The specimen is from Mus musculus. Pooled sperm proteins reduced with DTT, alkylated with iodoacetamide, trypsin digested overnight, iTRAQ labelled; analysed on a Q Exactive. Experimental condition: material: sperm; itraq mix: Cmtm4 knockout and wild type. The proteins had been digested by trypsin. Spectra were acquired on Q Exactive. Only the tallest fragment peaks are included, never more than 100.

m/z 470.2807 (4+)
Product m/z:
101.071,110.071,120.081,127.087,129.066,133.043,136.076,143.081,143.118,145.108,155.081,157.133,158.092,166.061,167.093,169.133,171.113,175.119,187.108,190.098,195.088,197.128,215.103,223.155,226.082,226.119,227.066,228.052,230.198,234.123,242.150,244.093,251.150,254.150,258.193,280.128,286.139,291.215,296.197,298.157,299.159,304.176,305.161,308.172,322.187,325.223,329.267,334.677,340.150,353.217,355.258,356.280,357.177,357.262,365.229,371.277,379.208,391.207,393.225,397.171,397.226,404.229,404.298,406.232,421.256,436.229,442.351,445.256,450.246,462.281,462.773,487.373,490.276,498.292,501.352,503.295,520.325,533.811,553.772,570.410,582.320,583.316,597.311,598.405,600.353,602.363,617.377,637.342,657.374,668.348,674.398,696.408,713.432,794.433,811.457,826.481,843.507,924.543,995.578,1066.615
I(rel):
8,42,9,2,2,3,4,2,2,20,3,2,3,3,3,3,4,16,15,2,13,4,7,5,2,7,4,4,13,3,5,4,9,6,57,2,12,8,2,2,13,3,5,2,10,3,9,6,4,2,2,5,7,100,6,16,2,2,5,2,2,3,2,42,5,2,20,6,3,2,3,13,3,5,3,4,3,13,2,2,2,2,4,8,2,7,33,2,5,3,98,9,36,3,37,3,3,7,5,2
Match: (itraq4)-LVLQDVAALHGPVVFR [99%]
Formula: C85[13C]3H144N23[15N]O21; Explained intensity: 82%; Bond coverage: 14 of 15; From protein: L-amino-acid oxidase (Il4i1, O09046); Measured neutral mass: 1877.094 Da; Stretches of unproven order: L3-Q4
Peaks accounted for:
101.071 immonium Q
110.071 immonium H
120.081 immonium F
127.087 internal-GP-CO
143.081 internal-AA
143.118 internal-VA-CO
145.108 cleaved tag
155.081 internal-GP
158.092 y1-NH3+
167.093 internal-HG-CO
169.133 internal-PV-CO
171.113 internal-VA
175.119 y1+
187.108 internal-DV-CO
195.088 internal-HG
197.128 internal-PV
215.103 internal-DV
223.155 internal-LH-CO
230.198 a1+
242.150 internal-LQ
244.093 internal-QD
251.150 internal-LH
254.150 internal-GPV
258.193 b1+
286.139 internal-DVA
296.197 internal-PVV
304.176 y2-H2O+
305.161 y2-NH3+
308.172 internal-LHG
322.187 y2+
329.267 a2+
353.217 internal-GPVV
357.177 internal-LQD
357.262 b2+
379.208 internal-ALHG
391.207 internal-HGPV
393.225 internal-AALH
404.229 y3-NH3+
406.232 y7++
421.256 y3+
442.351 a3+
462.773 y8++
498.292 y9++
503.295 y4-NH3+
520.325 y4+
533.811 y10++
570.410 a4+
598.405 b4+
600.353 y5-NH3+
617.377 y5+
657.374 y6-NH3+
674.398 y6+
696.408 b5-NH3+
713.432 b5+
794.433 y7-NH3+
811.457 y7+
924.543 y8+
995.578 y9+
1066.615 y10+